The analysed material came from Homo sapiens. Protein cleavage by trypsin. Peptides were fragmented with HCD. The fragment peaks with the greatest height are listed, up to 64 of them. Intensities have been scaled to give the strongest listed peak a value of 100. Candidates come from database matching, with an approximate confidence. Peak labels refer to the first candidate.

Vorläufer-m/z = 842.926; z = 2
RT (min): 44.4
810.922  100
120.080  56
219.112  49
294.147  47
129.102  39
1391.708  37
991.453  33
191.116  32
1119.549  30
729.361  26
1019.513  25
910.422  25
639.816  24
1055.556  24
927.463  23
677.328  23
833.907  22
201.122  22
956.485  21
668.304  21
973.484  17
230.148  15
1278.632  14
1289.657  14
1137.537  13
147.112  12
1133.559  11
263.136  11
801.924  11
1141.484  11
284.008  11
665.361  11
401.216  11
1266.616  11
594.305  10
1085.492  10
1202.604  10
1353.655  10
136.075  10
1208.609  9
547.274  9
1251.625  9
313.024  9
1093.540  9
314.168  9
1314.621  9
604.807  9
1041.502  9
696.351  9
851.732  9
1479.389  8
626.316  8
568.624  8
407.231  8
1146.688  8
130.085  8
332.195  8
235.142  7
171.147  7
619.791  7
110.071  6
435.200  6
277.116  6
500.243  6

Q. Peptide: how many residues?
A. 14 residues in total.

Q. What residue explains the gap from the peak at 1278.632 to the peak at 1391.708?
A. Gap 113.076: leucine or isoleucine (L/I), residue mass 113.084.

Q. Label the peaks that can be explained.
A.
147.112: y1 +K
294.147: y2 +M[+15.9949]
407.231: y3 +I
729.361: y6 +HNA
991.453: y8 +FD
1119.549: y9 +K
1266.616: y10 +F
1353.655: y11 +S
677.328: y11++
219.112: b2 +AF
332.195: b3 +L
956.485: b8
1093.540: b9 +H
547.274: b9++
1278.632: b11 +NA
639.816: b11++
1391.708: b12 +I
696.351: b12++
129.102: y1-H2O
130.085: y1-NH3
230.148: y2-CH4SO
277.116: y2-NH3
927.463: y8-CH4SO
1055.556: y9-CH4SO
1289.657: y11-CH4SO
401.216: b4-H2O
191.116: a2
810.922: precursor-CH4SO++
833.907: precursor-H2O++
201.122: int(LS)
110.071: immonium H
120.080: immonium F

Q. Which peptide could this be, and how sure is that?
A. AFLSFKFDHNAIM[+15.9949]K
Conf.: almost certain

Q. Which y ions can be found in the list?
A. y1, y2, y3, y6, y8, y9, y10 and y11.

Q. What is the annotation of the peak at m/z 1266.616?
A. The identity of the m/z 1266.616 peak is y10: the last 10 residues (FKFDHNAIMK), charge 1+.